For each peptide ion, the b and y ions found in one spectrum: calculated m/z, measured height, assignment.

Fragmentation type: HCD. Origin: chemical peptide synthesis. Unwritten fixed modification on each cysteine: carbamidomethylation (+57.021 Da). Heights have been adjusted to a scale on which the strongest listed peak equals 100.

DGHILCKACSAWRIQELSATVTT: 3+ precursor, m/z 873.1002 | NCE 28
120.07 ... 38 = y1, 221.11 ... 96 = y2
310.11 ... 41 = b3, 423.20 ... 44 = b4
528.24 ... 10 = b9++, 536.28 ... 22 = b5
696.31 ... 12 = b6, 834.91 ... 17 = b14++
898.94 ... 24 = b15++, 963.46 ... 34 = b16++
1020.00 ... 60 = b17++, 1063.52 ... 45 = b18++
1099.04 ... 61 = b19++, 1149.56 ... 100 = b20++
1199.09 ... 42 = b21++

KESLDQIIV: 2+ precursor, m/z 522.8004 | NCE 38
118.09 ... 32 = y1, 231.17 ... 43 = y2
258.14 ... 12 = b2, 287.15 ... 5 = b5++
345.18 ... 8 = b3, 351.18 ... 6 = b6++
458.26 ... 21 = b4, 573.29 ... 50 = b5
701.35 ... 100 = b6, 814.43 ... 57 = b7
927.51 ... 3 = b8

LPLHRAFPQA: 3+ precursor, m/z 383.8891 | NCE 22
211.14 ... 6 = b2, 344.72 ... 5 = b6++
418.25 ... 100 = b7++, 466.78 ... 23 = b8++
518.79 ... 5 = y9++, 530.81 ... 44 = b9++
688.43 ... 3 = b6, 835.49 ... 7 = b7

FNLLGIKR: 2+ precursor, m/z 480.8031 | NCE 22
175.12 ... 15 = y1, 262.12 ... 92 = b2
293.71 ... 2 = y5++, 303.21 ... 9 = y2
350.25 ... 36 = y6++, 375.20 ... 66 = b3
407.27 ... 36 = y7++, 416.30 ... 7 = y3
473.32 ... 100 = y4, 488.29 ... 30 = b4
545.31 ... 5 = b5, 586.40 ... 91 = y5
658.39 ... 5 = b6, 699.49 ... 72 = y6
813.53 ... 13 = y7

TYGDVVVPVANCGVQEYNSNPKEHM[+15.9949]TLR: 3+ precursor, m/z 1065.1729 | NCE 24
175.12 ... 1 = y1, 265.12 ... 3 = b2
288.20 ... 1 = y2, 322.14 ... 1 = b3
437.17 ... 6 = b4, 514.27 ... 1 = y8++
536.24 ... 9 = b5, 635.30 ... 16 = b6
673.35 ... 1 = y5, 734.37 ... 15 = b7
753.36 ... 1 = y12++, 831.42 ... 1 = b8
881.91 ... 1 = y14++, 930.48 ... 1 = y7
930.49 ... 1 = b9, 959.96 ... 1 = y16++
1001.53 ... 1 = b10, 1027.54 ... 1 = y8
1039.97 ... 1 = y17++, 1096.99 ... 3 = y18++
1132.51 ... 4 = y19++, 1141.58 ... 1 = y9
1182.05 ... 1 = y20++, 1230.57 ... 100 = y21++
1280.11 ... 24 = y22++, 1329.62 ... 16 = b24++
1329.64 ... 16 = y23++, 1342.65 ... 1 = y11
1379.18 ... 3 = y24++, 1436.69 ... 1 = y25++
1465.20 ... 3 = y26++, 1505.72 ... 1 = y12
1559.75 ... 1 = b15

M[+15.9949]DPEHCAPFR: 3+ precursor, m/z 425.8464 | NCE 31
175.12 ... 22 = y1, 210.12 ... 12 = y3++
263.07 ... 9 = b2, 322.19 ... 9 = y2
325.66 ... 5 = y5++, 394.19 ... 39 = y6++
419.24 ... 100 = y3, 458.71 ... 4 = y7++
489.16 ... 1 = b4, 490.28 ... 44 = y4
507.23 ... 46 = y8++, 564.75 ... 7 = y9++
650.31 ... 59 = y5, 787.37 ... 25 = y6
916.41 ... 6 = y7